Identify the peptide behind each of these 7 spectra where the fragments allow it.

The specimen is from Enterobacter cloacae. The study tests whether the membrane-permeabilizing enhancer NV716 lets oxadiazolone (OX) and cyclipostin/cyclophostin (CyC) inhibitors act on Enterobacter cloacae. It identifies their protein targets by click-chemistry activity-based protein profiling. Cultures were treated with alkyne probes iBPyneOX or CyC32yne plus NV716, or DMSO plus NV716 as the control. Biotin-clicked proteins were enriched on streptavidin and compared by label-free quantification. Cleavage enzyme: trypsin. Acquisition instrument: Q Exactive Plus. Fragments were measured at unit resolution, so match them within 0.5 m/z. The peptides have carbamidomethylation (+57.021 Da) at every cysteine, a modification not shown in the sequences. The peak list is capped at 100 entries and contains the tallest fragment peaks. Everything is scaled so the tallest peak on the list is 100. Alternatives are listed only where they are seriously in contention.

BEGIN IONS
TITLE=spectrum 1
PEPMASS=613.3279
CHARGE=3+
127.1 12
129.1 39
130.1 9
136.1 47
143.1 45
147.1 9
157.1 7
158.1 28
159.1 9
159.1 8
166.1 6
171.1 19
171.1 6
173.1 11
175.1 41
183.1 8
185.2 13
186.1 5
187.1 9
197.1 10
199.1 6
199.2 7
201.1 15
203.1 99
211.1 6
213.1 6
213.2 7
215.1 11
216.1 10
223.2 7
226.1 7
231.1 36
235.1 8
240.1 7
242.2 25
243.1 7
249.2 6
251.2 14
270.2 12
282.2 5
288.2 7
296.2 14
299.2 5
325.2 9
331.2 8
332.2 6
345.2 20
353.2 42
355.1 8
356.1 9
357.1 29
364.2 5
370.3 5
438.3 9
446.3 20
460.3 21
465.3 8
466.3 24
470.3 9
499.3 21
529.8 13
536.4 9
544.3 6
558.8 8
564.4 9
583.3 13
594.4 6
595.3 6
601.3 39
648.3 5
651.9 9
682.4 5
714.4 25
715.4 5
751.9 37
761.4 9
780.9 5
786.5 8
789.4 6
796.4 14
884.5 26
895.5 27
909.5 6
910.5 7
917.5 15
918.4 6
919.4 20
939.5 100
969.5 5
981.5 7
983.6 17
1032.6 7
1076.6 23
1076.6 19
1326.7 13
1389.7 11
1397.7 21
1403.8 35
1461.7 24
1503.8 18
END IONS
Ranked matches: {"KLLDQDESFINFLQK": 0.90}
Assignments: 129.1: y1-H2O, 147.1: y1, 242.2: b2, 325.2: y5 2+, 370.3: y3-H2O, 465.3: b8 2+, 470.3: b4, 529.8: b9-H2O 2+, 595.3: b10 2+, 909.5: y7, 1076.6: b9

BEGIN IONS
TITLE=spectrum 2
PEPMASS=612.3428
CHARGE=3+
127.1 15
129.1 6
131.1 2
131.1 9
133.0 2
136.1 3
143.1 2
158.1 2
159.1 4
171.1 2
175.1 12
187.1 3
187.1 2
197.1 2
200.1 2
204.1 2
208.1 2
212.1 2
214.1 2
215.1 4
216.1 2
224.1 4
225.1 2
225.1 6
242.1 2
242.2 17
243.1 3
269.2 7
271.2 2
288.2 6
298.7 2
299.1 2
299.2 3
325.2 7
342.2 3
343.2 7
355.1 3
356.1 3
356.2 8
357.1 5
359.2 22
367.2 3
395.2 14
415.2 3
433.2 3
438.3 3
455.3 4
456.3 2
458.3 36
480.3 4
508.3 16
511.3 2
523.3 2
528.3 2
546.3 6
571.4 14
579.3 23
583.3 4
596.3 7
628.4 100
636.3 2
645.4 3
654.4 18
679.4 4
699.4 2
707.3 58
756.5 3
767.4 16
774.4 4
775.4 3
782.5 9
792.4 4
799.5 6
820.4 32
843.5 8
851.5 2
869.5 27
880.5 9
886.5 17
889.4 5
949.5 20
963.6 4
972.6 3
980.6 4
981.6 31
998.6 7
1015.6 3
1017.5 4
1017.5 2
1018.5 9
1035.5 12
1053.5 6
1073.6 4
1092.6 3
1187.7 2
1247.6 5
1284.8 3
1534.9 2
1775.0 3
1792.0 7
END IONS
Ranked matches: {"GATGATLVQDTTKFRLR": 0.75, "ELIARAIHNLSNRNGR as its M+1 isotope": 0.10}
Different peptides fit this precursor.
Assignments (top candidate): 129.1: b2, 175.1: y1, 212.1: b3-H2O, 269.2: b4-H2O, 271.2: y2-NH3, 288.2: y2, 508.3: b11 2+, 774.4: b15 2+, 782.5: b9-NH3, 799.5: b9, 820.4: y6, 880.5: y16-H2O 2+, 889.4: y16 2+, 1015.6: b11, 1018.5: y8-H2O

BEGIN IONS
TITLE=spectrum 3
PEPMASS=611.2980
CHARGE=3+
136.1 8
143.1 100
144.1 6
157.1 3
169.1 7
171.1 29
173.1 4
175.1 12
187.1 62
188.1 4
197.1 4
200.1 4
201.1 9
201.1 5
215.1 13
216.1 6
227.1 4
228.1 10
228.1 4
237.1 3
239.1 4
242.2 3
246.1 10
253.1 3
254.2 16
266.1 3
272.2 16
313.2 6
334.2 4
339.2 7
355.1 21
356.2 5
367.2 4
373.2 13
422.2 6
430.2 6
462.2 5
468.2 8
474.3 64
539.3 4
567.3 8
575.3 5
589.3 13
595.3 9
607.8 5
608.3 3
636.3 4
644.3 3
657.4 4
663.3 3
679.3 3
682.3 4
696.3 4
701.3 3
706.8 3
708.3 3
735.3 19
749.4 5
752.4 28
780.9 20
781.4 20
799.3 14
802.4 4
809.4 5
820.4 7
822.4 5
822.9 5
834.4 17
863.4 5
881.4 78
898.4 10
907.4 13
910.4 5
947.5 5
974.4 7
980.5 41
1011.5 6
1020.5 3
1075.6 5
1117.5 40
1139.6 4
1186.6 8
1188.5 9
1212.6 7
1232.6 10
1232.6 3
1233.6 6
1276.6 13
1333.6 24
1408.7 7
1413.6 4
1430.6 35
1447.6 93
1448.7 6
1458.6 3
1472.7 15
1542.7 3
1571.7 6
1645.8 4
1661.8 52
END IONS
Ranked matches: {"M[+15.9949]SGQTHQVMTAVALADR": 0.30, "MSGQTHQVM[+15.9949]TAVALADR": 0.10}
These differ only in where the modification sits.
Assignments (top candidate): 157.1: y1-H2O, 175.1: y1, 272.2: y2-H2O, 474.3: y4, 706.8: y13 2+, 799.3: y15 2+ or y8-NH3, 834.4: y16-NH3 2+ or y16-H2O 2+, 947.5: y9, 1117.5: b10, 1188.5: b11, 1542.7: b15

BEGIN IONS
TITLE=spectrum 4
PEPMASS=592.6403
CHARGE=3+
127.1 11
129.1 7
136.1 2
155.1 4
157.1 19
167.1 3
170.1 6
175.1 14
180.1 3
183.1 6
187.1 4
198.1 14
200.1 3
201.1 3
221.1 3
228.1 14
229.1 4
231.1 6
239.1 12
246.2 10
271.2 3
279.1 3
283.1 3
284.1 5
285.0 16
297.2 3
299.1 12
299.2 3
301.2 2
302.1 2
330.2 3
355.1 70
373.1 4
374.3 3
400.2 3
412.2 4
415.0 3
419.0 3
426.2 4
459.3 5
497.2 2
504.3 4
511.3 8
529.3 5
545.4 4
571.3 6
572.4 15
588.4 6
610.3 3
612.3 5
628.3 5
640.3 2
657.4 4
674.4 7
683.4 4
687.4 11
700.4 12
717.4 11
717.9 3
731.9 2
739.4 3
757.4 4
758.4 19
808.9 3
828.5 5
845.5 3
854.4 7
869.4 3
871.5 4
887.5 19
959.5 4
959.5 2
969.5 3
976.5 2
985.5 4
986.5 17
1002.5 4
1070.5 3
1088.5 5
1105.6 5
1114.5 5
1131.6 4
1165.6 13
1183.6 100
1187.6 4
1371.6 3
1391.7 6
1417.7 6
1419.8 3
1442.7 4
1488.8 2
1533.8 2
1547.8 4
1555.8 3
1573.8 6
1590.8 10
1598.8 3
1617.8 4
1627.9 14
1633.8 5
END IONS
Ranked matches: {"[-17.0265]-QEYGLGGFLAVGAANLGR": 0.70, "WLEESIM[+15.9949]AKRGVGAGR": 0.15}
Different peptides fit this precursor.
Assignments (top candidate): 136.1: Y immonium, 157.1: y1-H2O, 175.1: y1, 459.3: y4, 588.4: b12 2+, 687.4: y15 2+, 757.4: y8, 828.5: y9, 1088.5: y11

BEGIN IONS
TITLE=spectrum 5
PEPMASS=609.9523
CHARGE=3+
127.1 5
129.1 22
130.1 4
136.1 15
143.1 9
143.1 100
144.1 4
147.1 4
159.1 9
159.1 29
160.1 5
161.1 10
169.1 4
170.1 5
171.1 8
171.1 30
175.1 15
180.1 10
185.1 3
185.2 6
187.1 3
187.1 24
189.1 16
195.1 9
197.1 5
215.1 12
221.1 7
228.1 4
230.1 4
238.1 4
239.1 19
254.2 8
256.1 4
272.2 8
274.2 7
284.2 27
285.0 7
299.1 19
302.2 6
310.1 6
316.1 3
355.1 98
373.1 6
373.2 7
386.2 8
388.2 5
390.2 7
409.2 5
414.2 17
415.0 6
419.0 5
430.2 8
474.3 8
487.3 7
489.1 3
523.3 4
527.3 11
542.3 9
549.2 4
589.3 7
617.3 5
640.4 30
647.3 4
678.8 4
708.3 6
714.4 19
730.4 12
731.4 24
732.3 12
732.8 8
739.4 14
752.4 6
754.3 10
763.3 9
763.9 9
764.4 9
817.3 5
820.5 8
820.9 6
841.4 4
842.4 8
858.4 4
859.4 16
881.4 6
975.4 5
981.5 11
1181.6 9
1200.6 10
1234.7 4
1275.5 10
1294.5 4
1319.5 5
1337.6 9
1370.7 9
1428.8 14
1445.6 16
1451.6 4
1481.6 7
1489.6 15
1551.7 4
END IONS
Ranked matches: {"DAWNDARKYIADSM[+15.9949]R": 0.95}
Assignments: 136.1: Y immonium, 159.1: W immonium, 169.1: b2-H2O, 175.1: y1, 187.1: b2, 355.1: b3-H2O or y6 2+, 373.2: b3, 409.2: y3, 474.3: b12 3+, 487.3: b4, 617.3: b10 2+, 708.3: y6, 754.3: b13 2+, 981.5: y8-H2O

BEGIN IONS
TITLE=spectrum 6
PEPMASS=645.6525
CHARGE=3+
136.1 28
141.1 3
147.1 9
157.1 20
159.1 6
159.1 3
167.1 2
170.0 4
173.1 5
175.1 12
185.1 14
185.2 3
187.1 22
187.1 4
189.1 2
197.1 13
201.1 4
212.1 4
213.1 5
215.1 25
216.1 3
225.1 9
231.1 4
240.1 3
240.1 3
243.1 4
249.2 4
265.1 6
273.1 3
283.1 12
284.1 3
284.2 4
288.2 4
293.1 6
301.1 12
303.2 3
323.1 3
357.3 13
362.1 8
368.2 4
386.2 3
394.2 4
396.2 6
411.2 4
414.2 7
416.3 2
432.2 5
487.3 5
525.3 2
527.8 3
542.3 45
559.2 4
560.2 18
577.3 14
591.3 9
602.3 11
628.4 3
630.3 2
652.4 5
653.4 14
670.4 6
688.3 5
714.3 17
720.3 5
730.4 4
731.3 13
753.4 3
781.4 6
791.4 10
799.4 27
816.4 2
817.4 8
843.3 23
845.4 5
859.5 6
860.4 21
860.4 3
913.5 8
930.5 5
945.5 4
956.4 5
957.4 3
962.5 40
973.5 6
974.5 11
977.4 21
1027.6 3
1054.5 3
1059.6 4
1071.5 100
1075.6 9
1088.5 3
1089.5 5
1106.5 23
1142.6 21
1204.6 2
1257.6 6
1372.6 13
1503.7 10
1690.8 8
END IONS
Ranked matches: {"RRGTNGAFLGASADEEQR": 0.55, "RRGTNGAFGLASADEEQR": 0.20}
Two adjacent residues could be the other way round.
Assignments (top candidate): 157.1: y1-H2O or b2 2+, 175.1: y1, 303.2: y2, 357.3: b7 2+, 414.2: y3-H2O, 432.2: y3, 487.3: b9 2+, 542.3: b11-H2O 2+, 630.3: b13 2+, 816.4: y7-H2O, 817.4: y7-NH3 or b16 2+, 843.3: b8-NH3, 860.4: b8, 962.5: y9, 973.5: b9, 1075.6: y10, 1503.7: b15

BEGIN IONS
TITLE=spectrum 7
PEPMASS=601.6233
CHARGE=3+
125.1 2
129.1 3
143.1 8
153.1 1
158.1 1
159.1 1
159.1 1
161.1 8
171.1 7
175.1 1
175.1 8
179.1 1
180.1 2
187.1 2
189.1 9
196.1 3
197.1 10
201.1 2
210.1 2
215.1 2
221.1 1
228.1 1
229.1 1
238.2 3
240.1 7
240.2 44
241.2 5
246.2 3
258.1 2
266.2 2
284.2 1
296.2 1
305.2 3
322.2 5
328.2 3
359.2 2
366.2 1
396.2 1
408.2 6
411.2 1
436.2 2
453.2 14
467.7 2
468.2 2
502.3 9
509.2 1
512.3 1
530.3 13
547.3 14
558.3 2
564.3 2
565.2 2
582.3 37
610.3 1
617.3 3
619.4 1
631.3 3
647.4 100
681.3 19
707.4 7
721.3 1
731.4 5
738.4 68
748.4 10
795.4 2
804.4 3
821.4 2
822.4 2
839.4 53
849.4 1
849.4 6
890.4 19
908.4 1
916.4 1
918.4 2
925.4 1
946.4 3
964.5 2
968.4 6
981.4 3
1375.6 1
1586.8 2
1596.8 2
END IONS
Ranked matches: {"AGEAAFNVAHNAYPQSR": 0.55}
Assignments: 129.1: b2, 175.1: y1, 240.2: b3-H2O, 258.1: b3, 530.3: b6-NH3, 547.3: b6, 707.4: b14 2+, 738.4: y13 2+, 968.4: b10